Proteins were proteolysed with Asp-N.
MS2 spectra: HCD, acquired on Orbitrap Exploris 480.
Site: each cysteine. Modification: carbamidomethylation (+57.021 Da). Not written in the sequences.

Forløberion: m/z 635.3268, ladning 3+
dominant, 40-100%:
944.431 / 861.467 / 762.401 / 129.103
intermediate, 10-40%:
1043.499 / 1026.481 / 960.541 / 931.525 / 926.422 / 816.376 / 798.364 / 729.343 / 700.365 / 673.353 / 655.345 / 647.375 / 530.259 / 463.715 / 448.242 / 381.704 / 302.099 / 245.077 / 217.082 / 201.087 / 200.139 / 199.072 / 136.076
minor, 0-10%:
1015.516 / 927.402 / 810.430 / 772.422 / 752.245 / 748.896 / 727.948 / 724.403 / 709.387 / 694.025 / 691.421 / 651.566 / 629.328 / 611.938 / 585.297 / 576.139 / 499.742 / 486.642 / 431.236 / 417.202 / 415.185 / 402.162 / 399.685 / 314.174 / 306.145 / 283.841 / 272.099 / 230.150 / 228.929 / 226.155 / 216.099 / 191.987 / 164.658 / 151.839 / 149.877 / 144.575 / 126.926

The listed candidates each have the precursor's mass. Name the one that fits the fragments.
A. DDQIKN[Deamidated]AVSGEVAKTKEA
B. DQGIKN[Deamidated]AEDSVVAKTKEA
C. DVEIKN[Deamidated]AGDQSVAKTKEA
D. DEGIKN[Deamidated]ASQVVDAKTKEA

Candidate D, DEGIKN[Deamidated]ASQVVDAKTKEA.

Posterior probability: 0.95
What each peak is: 200.139 is internal-AK, 201.087 is y2-H2O, 216.099 is internal-SQ, 217.082 is a2, 230.150 is internal-KT, 245.077 is b2, 302.099 is b3, 314.174 is internal-VVD, 381.704 is y7(2+), 399.685 is b8-H2O(2+), 402.162 is internal-N[Deamidated]ASQ, 415.185 is b4, 431.236 is y8(2+), 448.242 is y4, 463.715 is b9-H2O(2+), 629.328 is prec-H2O(3+), 647.375 is y6, 729.343 is b7, 762.401 is y7, 798.364 is b8-H2O, 816.376 is b8, 861.467 is y8, 926.422 is b9-H2O, 927.402 is b9-NH3, 944.431 is b9, 960.541 is y9, 1026.481 is b10-NH3, 1043.499 is b10